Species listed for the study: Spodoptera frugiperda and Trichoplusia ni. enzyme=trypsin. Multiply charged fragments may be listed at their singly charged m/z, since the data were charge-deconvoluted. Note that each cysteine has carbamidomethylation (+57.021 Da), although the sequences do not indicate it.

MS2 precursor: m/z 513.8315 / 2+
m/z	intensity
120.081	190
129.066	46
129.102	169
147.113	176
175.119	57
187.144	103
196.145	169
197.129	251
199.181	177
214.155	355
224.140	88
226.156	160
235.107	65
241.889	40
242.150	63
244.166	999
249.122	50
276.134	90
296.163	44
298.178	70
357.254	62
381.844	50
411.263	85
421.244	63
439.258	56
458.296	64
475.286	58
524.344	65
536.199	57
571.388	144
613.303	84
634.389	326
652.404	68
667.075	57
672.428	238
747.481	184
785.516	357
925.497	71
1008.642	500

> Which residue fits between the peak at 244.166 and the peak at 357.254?
Spacing 113.088 -> leucine or isoleucine (L/I), residue mass 113.084.

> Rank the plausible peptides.
QILTLTIPK
Probability correct: 99%
Could also be: nothing close

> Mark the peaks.
129.10 is y1-H2O, 147.11 is y1, 214.16 is a2, 224.14 is b2-H2O, 226.16 is y2-H2O, 242.15 is b2, 244.17 is y2, 357.25 is y3, 439.26 is b4-NH3, 458.30 is y4, 571.39 is y5, 652.40 is b6-H2O, 672.43 is y6, 785.52 is y7

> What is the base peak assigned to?
At m/z 244.166: y2, corresponding to the last 2 residues (PK), charge 1+.

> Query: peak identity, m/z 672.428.
The annotation at m/z 672.428 is y6, which stands for the last 6 residues (TLTIPK), charge 1+.

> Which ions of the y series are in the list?
y1, y2, y3, y4, y5, y6 and y7.